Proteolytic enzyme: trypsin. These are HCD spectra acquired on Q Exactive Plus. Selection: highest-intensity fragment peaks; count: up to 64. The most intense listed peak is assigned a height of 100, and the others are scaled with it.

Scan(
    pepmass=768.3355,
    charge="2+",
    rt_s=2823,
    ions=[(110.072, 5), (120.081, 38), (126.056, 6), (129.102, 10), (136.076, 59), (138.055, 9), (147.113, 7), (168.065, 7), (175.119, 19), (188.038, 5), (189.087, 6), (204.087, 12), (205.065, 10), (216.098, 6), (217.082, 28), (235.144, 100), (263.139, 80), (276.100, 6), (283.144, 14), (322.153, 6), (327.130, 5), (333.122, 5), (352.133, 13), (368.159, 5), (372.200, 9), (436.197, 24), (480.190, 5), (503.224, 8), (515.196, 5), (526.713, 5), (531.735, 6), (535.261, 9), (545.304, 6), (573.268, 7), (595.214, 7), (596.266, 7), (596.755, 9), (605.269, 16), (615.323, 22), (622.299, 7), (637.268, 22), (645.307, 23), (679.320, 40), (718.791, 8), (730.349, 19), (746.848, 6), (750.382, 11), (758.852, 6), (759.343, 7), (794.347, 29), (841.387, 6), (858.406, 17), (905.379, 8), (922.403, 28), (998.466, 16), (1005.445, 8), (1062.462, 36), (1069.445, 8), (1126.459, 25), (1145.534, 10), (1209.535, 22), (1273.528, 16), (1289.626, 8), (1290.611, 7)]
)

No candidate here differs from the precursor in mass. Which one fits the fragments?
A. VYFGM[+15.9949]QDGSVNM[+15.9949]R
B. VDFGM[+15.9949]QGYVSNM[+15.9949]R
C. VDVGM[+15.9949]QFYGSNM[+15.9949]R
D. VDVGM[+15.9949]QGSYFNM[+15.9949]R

A
Matched b and y ions per candidate: 14 for A, 5 for B, 4 for C and 4 for D.

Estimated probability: 99%
Assigned peaks:
  175.119 y1
  322.153 y2
  436.197 y3
  535.261 y4
  622.299 y5
  679.320 y6
  794.347 y7
  922.403 y8
  1069.445 y9
  1126.459 y10
  1273.528 y11
  637.268 y11²⁺
  718.791 y12²⁺
  263.139 b2
  372.200 y3-CH4SO
  605.269 y5-NH3
  615.323 y6-CH4SO
  730.349 y7-CH4SO
  858.406 y8-CH4SO
  905.379 y8-NH3
  1005.445 y9-CH4SO
  526.713 y9-NH3²⁺
  1062.462 y10-CH4SO
  1209.535 y11-CH4SO
  235.144 a2
  205.065 int(GM[+15.9949])
  276.100 int(M[+15.9949]Q)
  333.122 int(GM[+15.9949]Q)
  352.133 int(FGM[+15.9949])
  368.159 int(YFG)
  480.190 int(FGM[+15.9949]Q)
  515.196 int(YFGM[+15.9949])
  120.081 imm F
  136.076 imm Y